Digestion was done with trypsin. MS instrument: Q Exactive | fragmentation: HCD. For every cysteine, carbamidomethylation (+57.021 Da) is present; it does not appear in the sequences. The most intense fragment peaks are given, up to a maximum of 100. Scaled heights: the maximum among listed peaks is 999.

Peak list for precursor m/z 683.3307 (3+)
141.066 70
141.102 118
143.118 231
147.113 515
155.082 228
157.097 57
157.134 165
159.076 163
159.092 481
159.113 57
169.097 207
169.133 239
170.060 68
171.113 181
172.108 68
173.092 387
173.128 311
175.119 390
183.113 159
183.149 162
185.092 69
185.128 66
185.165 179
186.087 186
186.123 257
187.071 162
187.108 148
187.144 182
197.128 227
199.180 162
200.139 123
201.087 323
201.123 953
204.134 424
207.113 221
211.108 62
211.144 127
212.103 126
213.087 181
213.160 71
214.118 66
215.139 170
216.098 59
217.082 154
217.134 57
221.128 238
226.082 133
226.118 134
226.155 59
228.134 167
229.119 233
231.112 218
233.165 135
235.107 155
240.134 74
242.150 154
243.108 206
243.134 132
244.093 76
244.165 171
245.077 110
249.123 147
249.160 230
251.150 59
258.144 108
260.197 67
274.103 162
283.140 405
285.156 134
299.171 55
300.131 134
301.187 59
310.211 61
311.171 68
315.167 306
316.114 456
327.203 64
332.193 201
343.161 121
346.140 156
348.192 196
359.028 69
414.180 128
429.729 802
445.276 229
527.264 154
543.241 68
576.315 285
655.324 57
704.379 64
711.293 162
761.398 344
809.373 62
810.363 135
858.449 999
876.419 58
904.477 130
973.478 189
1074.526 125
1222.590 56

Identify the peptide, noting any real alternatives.
AEDLNQGVFTDPGQMLQGK
Probability: 0.99
Also possible: none

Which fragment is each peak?
y1 = 147.113 | a2 = 173.092 | y2-H2O = 186.123 | y2-NH3 = 187.108 | b2 = 201.087 | y2 = 204.134 | internal PGQ = 283.140 | internal QGV = 285.156 | internal LQG = 299.171 | internal NQG = 300.131 | y3-NH3 = 315.167 | b3 = 316.114 | y3 = 332.193 | internal DLN = 343.161 | internal VFT = 348.192 | internal PGQM = 414.180 | y8^2+ = 429.729 | y4 = 445.276 | internal PGQML = 527.264 | b5 = 543.241 | y5 = 576.315 | internal PGQMLQ = 655.324 | y6 = 704.379 | b7-NH3 = 711.293 | y7 = 761.398 | b8-H2O = 809.373 | b8-NH3 = 810.363 | y8 = 858.449 | y9 = 973.478 | y10 = 1074.526